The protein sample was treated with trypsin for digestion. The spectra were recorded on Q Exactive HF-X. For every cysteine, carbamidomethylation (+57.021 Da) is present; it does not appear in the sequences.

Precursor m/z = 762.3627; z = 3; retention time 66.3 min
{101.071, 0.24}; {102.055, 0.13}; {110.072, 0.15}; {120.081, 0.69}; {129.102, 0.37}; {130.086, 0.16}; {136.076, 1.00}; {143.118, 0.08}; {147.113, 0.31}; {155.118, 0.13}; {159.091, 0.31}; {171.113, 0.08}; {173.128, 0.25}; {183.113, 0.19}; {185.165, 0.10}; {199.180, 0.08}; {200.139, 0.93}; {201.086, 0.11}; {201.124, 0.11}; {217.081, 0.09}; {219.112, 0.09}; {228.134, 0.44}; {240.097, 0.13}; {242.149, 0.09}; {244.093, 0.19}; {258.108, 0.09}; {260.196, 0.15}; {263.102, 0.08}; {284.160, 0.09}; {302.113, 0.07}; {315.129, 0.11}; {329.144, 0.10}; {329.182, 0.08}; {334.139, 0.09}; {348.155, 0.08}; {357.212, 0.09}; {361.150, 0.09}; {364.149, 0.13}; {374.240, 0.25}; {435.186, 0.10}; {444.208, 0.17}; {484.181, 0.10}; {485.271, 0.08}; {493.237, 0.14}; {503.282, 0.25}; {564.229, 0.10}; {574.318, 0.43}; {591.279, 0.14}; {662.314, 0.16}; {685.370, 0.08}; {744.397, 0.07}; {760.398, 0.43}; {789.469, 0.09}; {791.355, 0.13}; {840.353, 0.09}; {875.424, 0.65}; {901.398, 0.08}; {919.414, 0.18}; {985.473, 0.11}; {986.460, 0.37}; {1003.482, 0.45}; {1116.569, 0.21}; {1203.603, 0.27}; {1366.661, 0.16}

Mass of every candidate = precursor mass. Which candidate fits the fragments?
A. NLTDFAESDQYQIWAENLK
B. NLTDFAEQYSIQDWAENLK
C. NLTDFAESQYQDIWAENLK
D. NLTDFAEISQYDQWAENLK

Best fit: B

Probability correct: 0.99
Peak assignments: imm Y at 136.08, a2+ at 200.14, imm F at 120.08, y7+ at 875.42, y8+ at 1003.48, b2+ at 228.13, y6+ at 760.40, y5+ at 574.32, y1-H2O+ at 129.10, y8-NH3+ at 986.46, y1+ at 147.11, imm W at 159.09, y10+ at 1203.60, y4+ at 503.28, int(SI-CO) at 173.13, y3+ at 374.24, imm Q at 101.07, y9+ at 1116.57, int(QD) at 244.09, int(SI-H2O) at 183.11, b8+ at 919.41, b4+ at 444.21, y1-NH3+ at 130.09, b6+ at 662.31, y11+ at 1366.66, y2+ at 260.20, y8-H2O++ at 493.24, b5+ at 591.28, b7+ at 791.36, imm E at 102.06, int(EQ-H2O) at 240.10, int(TDF) at 364.15, int(SI) at 201.12, int(AE) at 201.09, int(AEN) at 315.13, y8-H2O+ at 985.47, int(TDFA) at 435.19, int(AEQ) at 329.14, int(FA) at 219.11, int(DFA) at 334.14, int(EQ) at 258.11, int(IQ) at 242.15, y3-NH3+ at 357.21, int(TD) at 217.08, y4-H2O+ at 485.27, int(DF) at 263.10, b3+ at 329.18, b8-H2O+ at 901.40, int(FAE) at 348.16, int(DW) at 302.11